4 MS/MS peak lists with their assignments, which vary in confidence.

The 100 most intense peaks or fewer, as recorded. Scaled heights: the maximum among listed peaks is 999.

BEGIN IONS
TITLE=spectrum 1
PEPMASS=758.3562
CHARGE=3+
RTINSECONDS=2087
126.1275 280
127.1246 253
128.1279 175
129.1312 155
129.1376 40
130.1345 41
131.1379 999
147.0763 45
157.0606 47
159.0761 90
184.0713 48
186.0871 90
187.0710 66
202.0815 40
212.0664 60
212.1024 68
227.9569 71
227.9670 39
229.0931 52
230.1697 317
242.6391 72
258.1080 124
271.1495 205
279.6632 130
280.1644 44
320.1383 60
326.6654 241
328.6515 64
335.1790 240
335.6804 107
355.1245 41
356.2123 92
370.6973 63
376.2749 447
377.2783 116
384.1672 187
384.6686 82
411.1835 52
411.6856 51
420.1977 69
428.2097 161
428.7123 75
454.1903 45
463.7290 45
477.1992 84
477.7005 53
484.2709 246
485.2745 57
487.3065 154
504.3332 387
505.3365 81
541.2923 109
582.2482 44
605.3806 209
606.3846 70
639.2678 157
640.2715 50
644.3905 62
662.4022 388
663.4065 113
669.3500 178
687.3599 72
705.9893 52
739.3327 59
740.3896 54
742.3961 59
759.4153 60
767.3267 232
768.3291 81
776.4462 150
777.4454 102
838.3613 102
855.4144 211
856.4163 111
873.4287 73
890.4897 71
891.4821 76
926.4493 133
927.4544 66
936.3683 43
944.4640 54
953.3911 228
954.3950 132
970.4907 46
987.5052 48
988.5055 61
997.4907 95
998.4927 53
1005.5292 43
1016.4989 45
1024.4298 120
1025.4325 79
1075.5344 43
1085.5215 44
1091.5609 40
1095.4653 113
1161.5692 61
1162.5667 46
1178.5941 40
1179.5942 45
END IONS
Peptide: (tmt)-GS(ph)QGQADAASSNNNGTQK(tmt)
Posterior probability: 99%
PTMs: a TMT 6/10/11-plex tag on the N-terminus, phosphorylation on S2 and a TMT 6/10/11-plex tag on K18
Theoretical neutral mass: 2272.0487 Da
Precursor error: -0.8 ppm
Intensity explained: 72%
Taxon: Drosophila melanogaster
Measured neutral mass: 2272.047 Da
Order not shown by the fragments: G1-S2, S11-N12
Fragment matches:
reporter ion	131.1379
y(1)	376.2749
y(4)	662.4022
y(2)	504.3332
tag ion	230.1697
reporter ion	126.1275
reporter ion	127.1246
b(3)-H3PO4	484.2709
b(5)	767.3267
b(7)	953.3911
b(7)-H3PO4	855.4144
y(3)	605.3806
b(5)-H3PO4	669.3500
reporter ion	128.1279
b(4)	639.2678
reporter ion	129.1312
y(2)-NH3	487.3065
y(5)	776.4462
b(8)-H3PO4	926.4493
b(7) isotope	954.3950
int. ADA	258.1080
b(8)	1024.4298
y(1) isotope	377.2783
y(4) isotope	663.4065
b(9)	1095.4653
b(7)-H3PO4 isotope	856.4163
b(4)-H3PO4	541.2923
y(5) isotope	777.4454
b(6)	838.3613
b(9)-H3PO4	997.4907
b(2)-H3PO4	356.2123
int. QG	186.0871
int. AS	159.0761
y(2) isotope	505.3365
b(5) isotope	768.3291
b(8) isotope	1025.4325
y(6)	890.4897
y(3) isotope	606.3846
b(8)-H3PO4 isotope	927.4544
int. AD	187.0710
y(4)-H2O	644.3905
y(9)-NH3	1161.5692
a(5)	739.3327
b(3)-H3PO4 isotope	485.2745
b(6)-H3PO4	740.3896
b(9)-H3PO4 isotope	998.4927
int. NN	229.0931
b(4) isotope	640.2715
y(7)-NH3	987.5052
int. SN-H2O	184.0713
y(9)-NH3 isotope	1162.5667
b(2)	454.1903
y(9) isotope	1179.5942
b(3)	582.2482
b(7)-NH3	936.3683
reporter ion	130.1345
y(8)	1091.5609
reporter ion	129.1376
int. SN	202.0815
y(9)	1178.5941

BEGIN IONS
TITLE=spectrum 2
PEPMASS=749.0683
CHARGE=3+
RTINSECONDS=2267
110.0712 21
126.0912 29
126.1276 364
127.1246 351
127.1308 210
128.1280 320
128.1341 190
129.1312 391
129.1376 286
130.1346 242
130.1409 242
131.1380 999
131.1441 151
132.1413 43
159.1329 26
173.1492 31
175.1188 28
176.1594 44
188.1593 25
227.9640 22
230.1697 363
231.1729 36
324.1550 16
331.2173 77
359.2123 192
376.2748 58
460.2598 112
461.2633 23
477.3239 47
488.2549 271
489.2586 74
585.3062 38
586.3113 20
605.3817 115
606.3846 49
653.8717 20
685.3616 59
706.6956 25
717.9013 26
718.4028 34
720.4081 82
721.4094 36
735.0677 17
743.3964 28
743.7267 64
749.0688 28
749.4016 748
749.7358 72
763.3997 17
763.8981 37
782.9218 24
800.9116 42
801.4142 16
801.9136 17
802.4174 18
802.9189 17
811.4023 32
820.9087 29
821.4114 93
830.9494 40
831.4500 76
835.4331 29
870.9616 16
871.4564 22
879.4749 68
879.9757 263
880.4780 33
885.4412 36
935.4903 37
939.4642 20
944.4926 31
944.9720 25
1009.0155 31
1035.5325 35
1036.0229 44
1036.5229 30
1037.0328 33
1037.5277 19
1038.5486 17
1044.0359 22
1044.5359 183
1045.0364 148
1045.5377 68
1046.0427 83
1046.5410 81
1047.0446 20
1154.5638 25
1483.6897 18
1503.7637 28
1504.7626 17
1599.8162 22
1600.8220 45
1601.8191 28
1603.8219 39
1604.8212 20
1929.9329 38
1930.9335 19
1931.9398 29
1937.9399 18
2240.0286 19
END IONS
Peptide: (tmt)-EEPPQ(deam)QNK(tmt)DDQTK(tmt)
Posterior probability: 98%
PTMs: a TMT 6/10/11-plex tag on the N-terminus, deamidation on Q5, a TMT 6/10/11-plex tag on K8 and a TMT 6/10/11-plex tag on K13
Theoretical neutral mass: 2244.1842 Da
Precursor error: -0.5 ppm
Intensity explained: 67%
Taxon: Drosophila melanogaster
Measured neutral mass: 2244.183 Da
Order not shown by the fragments: P4-Q5, N7-K8
Fragment matches:
reporter ion	131.1380
reporter ion	129.1312
reporter ion	126.1276
tag ion	230.1697
reporter ion	127.1246
reporter ion	128.1280
reporter ion	129.1376
b(2)	488.2549
reporter ion	130.1409
reporter ion	130.1346
reporter ion	127.1308
b(1)	359.2123
reporter ion	128.1341
reporter ion	131.1441
y(3)	605.3817
a(2)	460.2598
y(4)	720.4081
a(1)	331.2173
y(10)++ isotope	831.4500
b(2) isotope	489.2586
y(11)++	879.4749
parent-NH3+++ isotope	743.7267
y(1)	376.2748
y(3) isotope	606.3846
y(2)	477.3239
reporter ion isotope	132.1413
y(10)++	830.9494
b(3)	585.3062
y(12)-NH3++	935.4903
y(4) isotope	721.4094
tag ion isotope	231.1729
y(8)++ isotope	718.4028
b(5)	811.4023
y(5)	835.4331
b(10)++	820.9087
parent-NH3+++	743.3964
parent+++	749.0688
y(8)++	717.9013
a(2) isotope	461.2633
y(11)-NH3++ isotope	871.4564
b(3) isotope	586.3113
b(6)	939.4642
y(7)++	653.8717
b(9)++	763.3997
int. EPP	324.1550
y(11)-NH3++	870.9616

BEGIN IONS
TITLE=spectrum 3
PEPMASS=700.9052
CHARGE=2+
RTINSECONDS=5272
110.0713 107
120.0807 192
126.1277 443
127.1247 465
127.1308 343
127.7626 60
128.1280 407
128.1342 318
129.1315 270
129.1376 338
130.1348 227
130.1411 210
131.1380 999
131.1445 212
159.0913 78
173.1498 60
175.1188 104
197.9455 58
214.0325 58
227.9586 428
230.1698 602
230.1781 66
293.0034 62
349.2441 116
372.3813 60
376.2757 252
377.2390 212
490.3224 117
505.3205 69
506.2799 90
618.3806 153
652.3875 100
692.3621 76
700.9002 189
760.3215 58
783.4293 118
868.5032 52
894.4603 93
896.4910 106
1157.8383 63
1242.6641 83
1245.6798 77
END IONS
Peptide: (tmt)-FLQMFEK(tmt)
Posterior probability: 99%
PTMs: a TMT 6/10/11-plex tag on the N-terminus and a TMT 6/10/11-plex tag on K7
Theoretical neutral mass: 1399.7939 Da
Precursor error: +1.4 ppm
Intensity explained: 80%
Taxon: Drosophila melanogaster
Measured neutral mass: 1399.796 Da
Order not shown by the fragments: none
Fragment matches:
reporter ion	131.1380
tag ion	230.1698
reporter ion	127.1247
reporter ion	126.1277
reporter ion	128.1280
reporter ion	127.1308
reporter ion	129.1376
reporter ion	128.1342
reporter ion	129.1315
y(1)	376.2757
reporter ion	130.1348
b(1)	377.2390
reporter ion	131.1445
reporter ion	130.1411
imm F	120.0807
parent++	700.9002
b(3)	618.3806
y(4)	783.4293
b(2)	490.3224
a(1)	349.2441
b(5)	896.4910
y(3)	652.3875
y(5)-NH3	894.4603
y(2)	505.3205

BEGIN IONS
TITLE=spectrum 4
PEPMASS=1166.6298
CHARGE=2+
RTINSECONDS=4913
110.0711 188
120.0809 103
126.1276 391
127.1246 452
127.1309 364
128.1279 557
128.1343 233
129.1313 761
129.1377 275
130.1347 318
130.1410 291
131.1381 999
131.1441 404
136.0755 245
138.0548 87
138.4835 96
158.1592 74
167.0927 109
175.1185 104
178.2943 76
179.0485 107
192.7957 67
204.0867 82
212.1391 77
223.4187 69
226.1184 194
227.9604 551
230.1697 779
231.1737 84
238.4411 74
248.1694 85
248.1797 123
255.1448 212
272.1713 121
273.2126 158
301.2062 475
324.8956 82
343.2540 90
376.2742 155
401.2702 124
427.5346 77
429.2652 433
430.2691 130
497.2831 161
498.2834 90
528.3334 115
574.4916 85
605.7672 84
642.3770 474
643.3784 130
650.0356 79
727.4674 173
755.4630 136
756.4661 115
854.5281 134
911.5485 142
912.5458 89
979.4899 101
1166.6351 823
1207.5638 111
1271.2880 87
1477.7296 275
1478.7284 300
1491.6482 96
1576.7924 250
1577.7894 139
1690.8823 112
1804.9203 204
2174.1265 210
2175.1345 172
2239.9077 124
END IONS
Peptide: (tmt)-AQVNLVGTIC(cam)QYVSAPQPR as its M+2 isotope
Posterior probability: 80%
Other contenders: (tmt)-AQVNLVGTIC(cam)Q(deam)YVSAPQPR as its M+1 isotope [15%]
Taxon: Drosophila melanogaster
Measured neutral mass: 2331.245 Da (M+2 peak)
Fragment matches for the first candidate:
reporter ion	131.1381
tag ion	230.1697
reporter ion	129.1313
reporter ion	128.1279
b(1)	301.2062
b(4)	642.3770
reporter ion	127.1246
b(2)	429.2652
reporter ion	131.1441
reporter ion	126.1276
reporter ion	127.1309
reporter ion	130.1347
reporter ion	130.1410
reporter ion	129.1377
imm Y	136.0755
reporter ion	128.1343
y(2)-NH3	255.1448
a(5)	727.4674
y(4)	497.2831
a(1)	273.2126
b(7)	911.5485
b(5)	755.4630
b(6)	854.5281
b(4) isotope	643.3784
b(2) isotope	430.2691
a(2)	401.2702
y(2)	272.1713
b(3)	528.3334
b(5) isotope	756.4661
y(1)	175.1185
y(4) isotope	498.2834
b(7) isotope	912.5458
tag ion isotope	231.1737

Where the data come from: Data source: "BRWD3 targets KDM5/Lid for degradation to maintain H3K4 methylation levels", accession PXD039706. Sample organism: Drosophila melanogaster. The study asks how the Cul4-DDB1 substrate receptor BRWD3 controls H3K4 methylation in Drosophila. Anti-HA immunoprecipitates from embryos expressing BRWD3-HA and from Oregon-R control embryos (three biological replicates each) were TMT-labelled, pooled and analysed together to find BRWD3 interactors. Sample details: material: embryos; time: 18-24 h after egg laying; extract: anti-HA immunoprecipitation; mixed conditions: BRWD3-HA IP and Oregon-R control IP, 3 replicates each. The proteins were cleaved with trypsin. Instrument: Orbitrap Fusion (fragmentation by HCD).